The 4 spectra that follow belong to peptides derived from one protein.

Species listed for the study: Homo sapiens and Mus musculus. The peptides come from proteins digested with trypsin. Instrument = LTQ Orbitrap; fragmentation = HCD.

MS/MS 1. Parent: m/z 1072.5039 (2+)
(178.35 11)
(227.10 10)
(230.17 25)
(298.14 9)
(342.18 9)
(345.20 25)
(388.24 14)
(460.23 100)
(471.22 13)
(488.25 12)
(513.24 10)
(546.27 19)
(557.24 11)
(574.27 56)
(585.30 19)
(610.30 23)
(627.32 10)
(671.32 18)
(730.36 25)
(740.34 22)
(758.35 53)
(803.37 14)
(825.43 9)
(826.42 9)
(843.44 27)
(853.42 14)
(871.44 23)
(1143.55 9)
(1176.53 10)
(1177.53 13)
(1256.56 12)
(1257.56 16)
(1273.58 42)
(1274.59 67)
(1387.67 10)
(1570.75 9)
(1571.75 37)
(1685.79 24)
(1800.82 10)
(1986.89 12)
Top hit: [TMT6plex]-DDNPSLPPFERPEAEAM - high, 99%
Assignments: 227.10 (PE internal), 230.17 (tag ion), 298.14 (PEA internal), 342.18 (PPF internal), 345.20 (b1), 460.23 (b2), 471.22 (PPFE internal), 546.27 (a3), 557.24 (b3-NH3), 574.27 (b3), 627.32 (PPFER internal), 671.32 (b4), 730.36 (a5), 740.34 (b5-H2O), 758.35 (b5), 803.37 (y7), 843.44 (a6), 853.42 (b6-H2O), 871.44 (b6), 1176.53 (y10), 1177.53 (y10 isotope), 1256.56 (y11-NH3), 1257.56 (y11-NH3 isotope), 1273.58 (y11), 1570.75 (y14)

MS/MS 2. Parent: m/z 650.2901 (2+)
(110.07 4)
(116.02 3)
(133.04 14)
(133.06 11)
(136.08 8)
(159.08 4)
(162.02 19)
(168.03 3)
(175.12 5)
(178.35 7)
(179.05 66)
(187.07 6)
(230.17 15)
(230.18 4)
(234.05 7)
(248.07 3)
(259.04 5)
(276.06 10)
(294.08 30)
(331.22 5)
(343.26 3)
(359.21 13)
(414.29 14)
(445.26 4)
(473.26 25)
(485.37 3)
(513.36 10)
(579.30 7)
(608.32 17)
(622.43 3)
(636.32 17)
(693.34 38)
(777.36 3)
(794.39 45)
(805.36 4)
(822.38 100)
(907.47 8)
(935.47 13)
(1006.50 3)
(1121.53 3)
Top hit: [TMT6plex]-ENYGELADC[Carbamidomethyl] - high, 99%
Assignments: 133.04 (imm. C(cam)), 136.08 (imm. Y), 159.08 (GE-CO internal), 179.05 (y1), 187.07 (GE internal), 230.17 (tag ion), 276.06 (y2-H2O), 294.08 (y2), 331.22 (a1), 359.21 (b1), 445.26 (a2), 473.26 (b2), 608.32 (a3), 636.32 (b3), 693.34 (b4), 794.39 (a5), 805.36 (b5-NH3), 822.38 (b5), 907.47 (a6), 935.47 (b6), 1006.50 (b7), 1121.53 (b8)

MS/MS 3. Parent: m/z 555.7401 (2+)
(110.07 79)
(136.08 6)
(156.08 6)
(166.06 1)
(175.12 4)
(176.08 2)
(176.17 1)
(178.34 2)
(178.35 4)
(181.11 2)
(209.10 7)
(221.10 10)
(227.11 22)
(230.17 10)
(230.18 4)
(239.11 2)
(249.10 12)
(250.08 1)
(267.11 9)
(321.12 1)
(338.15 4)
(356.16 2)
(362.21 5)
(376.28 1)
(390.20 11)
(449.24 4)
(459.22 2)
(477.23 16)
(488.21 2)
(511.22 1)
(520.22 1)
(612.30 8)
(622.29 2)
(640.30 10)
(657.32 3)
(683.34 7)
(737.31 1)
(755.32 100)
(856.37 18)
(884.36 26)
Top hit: [TMT6plex]-C[Carbamidomethyl]SYDEHA - high, 99%
Assignments: 110.07 (imm. H), 136.08 (imm. Y), 209.10 (y2-H2O), 227.11 (y2), 230.17 (tag ion), 239.11 (EH-CO internal), 249.10 (EH-H2O internal), 267.11 (EH internal), 338.15 (y3-H2O), 356.16 (y3), 362.21 (a1), 390.20 (b1), 449.24 (a2), 459.22 (b2-H2O), 477.23 (b2), 511.22 (b6^2), 612.30 (a3), 622.29 (b3-H2O), 640.30 (b3), 737.31 (b4-H2O), 755.32 (b4), 856.37 (a5), 884.36 (b5)

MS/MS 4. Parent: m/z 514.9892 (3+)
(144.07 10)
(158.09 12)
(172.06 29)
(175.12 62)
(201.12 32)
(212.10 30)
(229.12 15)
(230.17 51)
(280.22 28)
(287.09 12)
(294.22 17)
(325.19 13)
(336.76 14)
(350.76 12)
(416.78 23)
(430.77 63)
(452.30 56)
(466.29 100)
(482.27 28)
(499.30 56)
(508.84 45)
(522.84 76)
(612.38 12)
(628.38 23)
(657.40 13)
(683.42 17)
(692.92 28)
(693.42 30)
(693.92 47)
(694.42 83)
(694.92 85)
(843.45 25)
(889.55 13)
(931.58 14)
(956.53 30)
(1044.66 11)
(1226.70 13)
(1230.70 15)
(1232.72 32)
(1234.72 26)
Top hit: [TMT6plex]-K[TMT6plex]LC[Carbamidomethyl]AIPNLR - high, 99%
Assignments: 158.09 (y1-NH3), 175.12 (y1), 212.10 (PN internal), 230.17 (tag ion), 294.22 (b1^2), 325.19 (IPN internal), 350.76 (b2^2), 430.77 (b3^2), 466.29 (b4^2), 482.27 (y4-NH3), 499.30 (y4), 522.84 (b5^2), 612.38 (y5), 628.38 (b7^2), 683.42 (y6), 843.45 (y7), 931.58 (b4), 956.53 (y8), 1044.66 (b5)

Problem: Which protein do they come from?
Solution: Albumin (Alb, P07724, Mus musculus).

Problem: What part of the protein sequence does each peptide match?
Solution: CSYDEHA (58-64), KLCAIPNLR (97-105), ENYGELADC (106-114), DDNPSLPPFERPEAEAM (131-147).

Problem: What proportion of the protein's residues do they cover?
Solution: 42/608 residues (7%).